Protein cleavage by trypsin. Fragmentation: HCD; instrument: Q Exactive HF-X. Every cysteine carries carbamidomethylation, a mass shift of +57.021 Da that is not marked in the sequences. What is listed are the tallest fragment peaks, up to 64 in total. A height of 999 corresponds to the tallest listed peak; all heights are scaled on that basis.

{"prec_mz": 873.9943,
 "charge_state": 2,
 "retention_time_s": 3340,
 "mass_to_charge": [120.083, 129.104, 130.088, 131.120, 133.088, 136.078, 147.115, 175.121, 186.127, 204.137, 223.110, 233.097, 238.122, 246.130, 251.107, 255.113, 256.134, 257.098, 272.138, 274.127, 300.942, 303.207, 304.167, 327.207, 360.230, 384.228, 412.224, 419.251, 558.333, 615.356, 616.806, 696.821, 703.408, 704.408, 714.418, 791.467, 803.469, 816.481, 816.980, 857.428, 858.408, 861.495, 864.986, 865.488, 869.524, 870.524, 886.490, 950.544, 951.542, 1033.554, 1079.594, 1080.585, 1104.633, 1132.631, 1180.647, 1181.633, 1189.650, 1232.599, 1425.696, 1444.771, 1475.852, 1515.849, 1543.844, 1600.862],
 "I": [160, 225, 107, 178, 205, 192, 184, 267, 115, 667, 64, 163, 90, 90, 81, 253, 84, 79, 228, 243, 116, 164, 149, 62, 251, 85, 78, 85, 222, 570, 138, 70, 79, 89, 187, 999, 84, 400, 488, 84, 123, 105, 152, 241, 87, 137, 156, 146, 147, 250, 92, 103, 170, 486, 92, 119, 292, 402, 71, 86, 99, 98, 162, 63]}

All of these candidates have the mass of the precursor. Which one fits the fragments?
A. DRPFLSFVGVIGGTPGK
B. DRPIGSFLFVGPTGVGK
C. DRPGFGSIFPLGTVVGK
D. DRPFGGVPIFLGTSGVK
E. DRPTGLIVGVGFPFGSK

Answer B: DRPIGSFLFVGPTGVGK.

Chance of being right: 0.99
What each peak is: 204.137 [y2]; 615.356 [y7]; 816.980 [y16^2+ M+1]; 1132.631 [b10]; 816.481 [y16^2+]; 1189.650 [b11]; 255.113 [b2-NH3]; 360.230 [y4]; 1033.554 [b9]; 865.488 [p-NH3^2+]; 272.138 [b2]; 129.104 [y1-H2O]; 558.333 [y6]; 714.418 [y8]; 147.115 [y1]; 1104.633 [y11-NH3]; 303.207 [y3]; 1543.844 [b15]; 120.083 [immonium F]; 886.490 [b8]; 864.986 [p-H2O^2+]; 186.127 [y2-H2O]; 130.088 [y1-NH3]; 861.495 [y9]; 1475.852 [y15]; 1515.849 [a15]; 238.122 [int. GPT-H2O]; 1444.771 [b14]; 256.134 [int. GPT]; 412.224 [int. PTGVG]; 1600.862 [b16]